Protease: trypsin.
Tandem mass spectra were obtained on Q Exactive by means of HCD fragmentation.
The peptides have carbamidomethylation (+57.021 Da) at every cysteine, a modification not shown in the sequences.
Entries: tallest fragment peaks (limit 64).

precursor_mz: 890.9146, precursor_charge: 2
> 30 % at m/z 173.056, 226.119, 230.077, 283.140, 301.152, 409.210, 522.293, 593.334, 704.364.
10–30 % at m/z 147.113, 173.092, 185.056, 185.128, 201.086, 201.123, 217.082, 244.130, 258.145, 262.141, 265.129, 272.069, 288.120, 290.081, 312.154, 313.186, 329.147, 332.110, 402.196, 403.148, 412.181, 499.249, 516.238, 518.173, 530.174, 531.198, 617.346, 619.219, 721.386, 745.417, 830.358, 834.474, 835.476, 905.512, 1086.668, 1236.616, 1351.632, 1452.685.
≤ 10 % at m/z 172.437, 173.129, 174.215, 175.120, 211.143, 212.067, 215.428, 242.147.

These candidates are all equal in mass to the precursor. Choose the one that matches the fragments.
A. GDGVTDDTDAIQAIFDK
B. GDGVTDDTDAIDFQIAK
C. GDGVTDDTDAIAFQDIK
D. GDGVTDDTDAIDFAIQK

Answer: A
b and y ions with a match: 14 for A, 10 for B, 10 for C and 10 for D.

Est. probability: 0.99
Peak identities: 147.11 (y1) | 262.14 (y2) | 409.21 (y3) | 522.29 (y4) | 593.33 (y5) | 721.39 (y6) | 834.47 (y7) | 905.51 (y8) | 1236.62 (y11) | 1351.63 (y12) | 1452.69 (y13) | 173.06 (b2) | 230.08 (b3) | 329.15 (b4) | 244.13 (y2-H2O) | 704.36 (y6-NH3) | 212.07 (b3-H2O) | 412.18 (b5-H2O) | 301.15 (a4) | 173.13 (int(VT-CO)) | 185.13 (int(AI)) | 201.12 (int(VT)) | 217.08 (int(TD)) | 258.15 (int(GVT)) | 288.12 (int(TDA)) | 313.19 (int(AIQ)) | 332.11 (int(TDD)) | 403.15 (int(DTDA))